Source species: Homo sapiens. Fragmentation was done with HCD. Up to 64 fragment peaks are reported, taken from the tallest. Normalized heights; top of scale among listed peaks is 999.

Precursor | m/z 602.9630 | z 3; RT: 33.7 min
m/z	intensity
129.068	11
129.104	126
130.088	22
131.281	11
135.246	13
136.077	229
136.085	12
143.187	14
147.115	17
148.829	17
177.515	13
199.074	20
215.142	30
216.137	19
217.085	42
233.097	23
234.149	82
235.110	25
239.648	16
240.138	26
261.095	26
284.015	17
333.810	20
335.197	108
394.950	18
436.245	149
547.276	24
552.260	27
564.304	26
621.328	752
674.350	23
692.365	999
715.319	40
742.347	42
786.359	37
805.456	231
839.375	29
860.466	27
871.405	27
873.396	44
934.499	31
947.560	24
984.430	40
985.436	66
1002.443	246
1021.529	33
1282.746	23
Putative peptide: [Acetyl]-M[Oxidation]AKYYASEIAGQTTSK (99%)
Modifications: acetylation on the N-terminus and oxidation on M1
Chemical formula: C78H123N19O28S
Theoretical neutral mass: 1805.8506 Da
Mass error: +9.2 ppm
Matched intensity: 89%
Neutral mass: 1805.867 Da
Fragment assignments:
y7: 692.365
y6: 621.328
b8: 1002.443
y8: 805.456
imm(Y): 136.077
y4: 436.245
y1-H2O: 129.104
y3: 335.197
y2: 234.149
b7: 873.396
int SE: 217.085
b8-H2O: 984.430
b5: 715.319
b6: 786.359
y10: 1021.529
y9: 934.499
b4: 552.260
y5: 564.304
b2: 261.095
int YA: 235.110
y5-NH3: 547.276
a2: 233.097
y7-H2O: 674.350
y1-NH3: 130.088
int SE-H2O: 199.074
y2-H2O: 216.137
y1: 147.115
int AG: 129.068